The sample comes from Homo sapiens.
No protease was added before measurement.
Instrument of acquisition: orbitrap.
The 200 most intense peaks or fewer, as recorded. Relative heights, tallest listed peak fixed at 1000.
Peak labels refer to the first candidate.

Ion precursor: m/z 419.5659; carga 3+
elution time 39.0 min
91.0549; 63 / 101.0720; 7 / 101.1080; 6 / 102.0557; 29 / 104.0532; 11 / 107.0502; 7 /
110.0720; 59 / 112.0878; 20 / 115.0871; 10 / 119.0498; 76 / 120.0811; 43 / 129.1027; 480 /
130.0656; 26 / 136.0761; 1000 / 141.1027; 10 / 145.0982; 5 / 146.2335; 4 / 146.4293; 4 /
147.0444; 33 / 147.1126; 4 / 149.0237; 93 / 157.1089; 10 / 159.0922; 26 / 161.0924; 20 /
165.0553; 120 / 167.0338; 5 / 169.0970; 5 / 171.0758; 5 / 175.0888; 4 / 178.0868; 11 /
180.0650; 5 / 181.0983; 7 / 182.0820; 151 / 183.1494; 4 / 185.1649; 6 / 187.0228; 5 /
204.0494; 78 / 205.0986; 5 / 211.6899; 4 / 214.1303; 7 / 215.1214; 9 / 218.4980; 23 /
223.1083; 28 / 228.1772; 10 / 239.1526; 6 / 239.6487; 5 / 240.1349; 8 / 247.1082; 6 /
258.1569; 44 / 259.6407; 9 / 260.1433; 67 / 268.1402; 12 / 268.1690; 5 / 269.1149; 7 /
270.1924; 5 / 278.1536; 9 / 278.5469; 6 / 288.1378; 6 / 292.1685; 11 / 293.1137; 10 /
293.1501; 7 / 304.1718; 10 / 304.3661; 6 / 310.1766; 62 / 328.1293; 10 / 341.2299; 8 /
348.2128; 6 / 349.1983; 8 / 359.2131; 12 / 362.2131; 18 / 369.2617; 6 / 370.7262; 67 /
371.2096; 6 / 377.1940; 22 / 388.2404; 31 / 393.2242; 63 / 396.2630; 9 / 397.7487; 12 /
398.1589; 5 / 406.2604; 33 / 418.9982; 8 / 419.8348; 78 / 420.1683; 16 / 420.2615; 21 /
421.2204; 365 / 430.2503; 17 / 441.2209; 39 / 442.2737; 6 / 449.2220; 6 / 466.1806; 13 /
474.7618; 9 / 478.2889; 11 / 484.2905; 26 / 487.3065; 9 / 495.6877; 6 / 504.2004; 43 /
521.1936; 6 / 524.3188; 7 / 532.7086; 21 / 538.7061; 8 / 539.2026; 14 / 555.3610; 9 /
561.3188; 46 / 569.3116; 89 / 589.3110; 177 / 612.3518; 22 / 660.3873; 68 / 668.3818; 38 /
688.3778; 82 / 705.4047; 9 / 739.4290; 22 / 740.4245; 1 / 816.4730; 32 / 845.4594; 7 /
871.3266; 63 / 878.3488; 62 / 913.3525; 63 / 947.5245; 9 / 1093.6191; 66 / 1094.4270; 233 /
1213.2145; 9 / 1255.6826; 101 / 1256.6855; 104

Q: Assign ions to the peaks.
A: 101.1080 K immonium, 104.0532 M immonium, 112.0878 R-NH3 immonium, 136.0761 Y immonium, 141.1027 int PA-CO, 169.0970 int PA, 182.0820 y1, 258.1569 b2, 259.6407 b4 2+, 260.1433 int KM, 292.1685 y2-H2O, 293.1501 y2-NH3, 310.1766 y2, 359.2131 int VKM, 388.2404 int KMK, 393.2242 a3, 396.2630 int PAVK, 421.2204 b3, 430.2503 int AVKM, 441.2209 y3, 487.3065 int VKMK, 561.3188 a5, 569.3116 y4, 589.3110 b5, 660.3873 a6, 668.3818 y5, 688.3778 b6, 816.4730 b7, 947.5245 b8, 1256.6855 parent

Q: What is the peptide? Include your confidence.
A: RTYPAVKMKY
Probability: 0.99
Alternatives: none

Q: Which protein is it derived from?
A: General transcription factor IIH subunit 1 (GTF2H1, P32780), residues 198 to 207.

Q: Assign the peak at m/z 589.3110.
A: m/z 589.3110, ion b5, the first 5 residues (RTYPA), charge 1+.